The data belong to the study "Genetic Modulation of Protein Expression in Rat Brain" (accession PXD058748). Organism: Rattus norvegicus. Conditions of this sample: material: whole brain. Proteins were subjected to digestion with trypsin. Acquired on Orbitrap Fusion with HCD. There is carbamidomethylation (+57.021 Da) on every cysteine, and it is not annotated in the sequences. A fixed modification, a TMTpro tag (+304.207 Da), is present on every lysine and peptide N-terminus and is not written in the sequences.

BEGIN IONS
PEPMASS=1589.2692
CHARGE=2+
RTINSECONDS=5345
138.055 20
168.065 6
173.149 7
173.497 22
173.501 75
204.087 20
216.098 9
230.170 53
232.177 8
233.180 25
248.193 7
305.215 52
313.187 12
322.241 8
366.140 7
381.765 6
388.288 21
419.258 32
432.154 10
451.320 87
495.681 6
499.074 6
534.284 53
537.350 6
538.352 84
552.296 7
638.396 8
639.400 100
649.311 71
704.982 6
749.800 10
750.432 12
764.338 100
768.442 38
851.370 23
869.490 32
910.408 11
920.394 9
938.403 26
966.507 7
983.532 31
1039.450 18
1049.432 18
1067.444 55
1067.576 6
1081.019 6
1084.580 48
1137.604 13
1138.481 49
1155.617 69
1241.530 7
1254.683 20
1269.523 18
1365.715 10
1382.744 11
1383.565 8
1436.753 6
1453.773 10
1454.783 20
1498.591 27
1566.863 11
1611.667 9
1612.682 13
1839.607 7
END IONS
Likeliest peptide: NDDDSSEAMNDILAQVATNTETSK - 99%
Theoretical neutral mass: 3176.5276 Da
Explained intensity: 77%
Bonds covered: 23 of 23
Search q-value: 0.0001
Source protein: AP-1 complex subunit gamma (Ap1g1, A0A8I5Y697)
Location: 287-310
Precursor neutral mass: 3176.524 Da
Order taken from the database: none
Identified fragments: 451.320 is y1 +K, 538.352 is y2 +S, 639.400 is y3 +T, 768.442 is y4 +E, 869.490 is y5 +T, 983.532 is y6 +N, 1084.580 is y7 +T, 1155.617 is y8 +A, 1254.683 is y9 +V, 1382.744 is y10 +Q, 1453.773 is y11 +A, 1566.863 is y12 +L, 419.258 is b1 +N, 534.284 is b2 +D, 649.311 is b3 +D, 764.338 is b4 +D, 851.370 is b5 +S, 938.403 is b6 +S, 1067.444 is b7 +E, 1138.481 is b8 +A, 1269.523 is b9 +M, 1383.565 is b10 +N, 1498.591 is b11 +D, 1611.667 is b12 +I, 750.432 is y4-H2O, 966.507 is y6-NH3, 1137.604 is y8-H2O, 1365.715 is y10-NH3, 1436.753 is y11-NH3, 920.394 is b6-H2O, 1049.432 is b7-H2O, 910.408 is a6, 1039.450 is a7, 1241.530 is a9, 216.098 is internal TN, 313.187 is internal LAQ, 432.154 is internal AMND, 305.215 is whole tag, 1612.682 is b12 iso1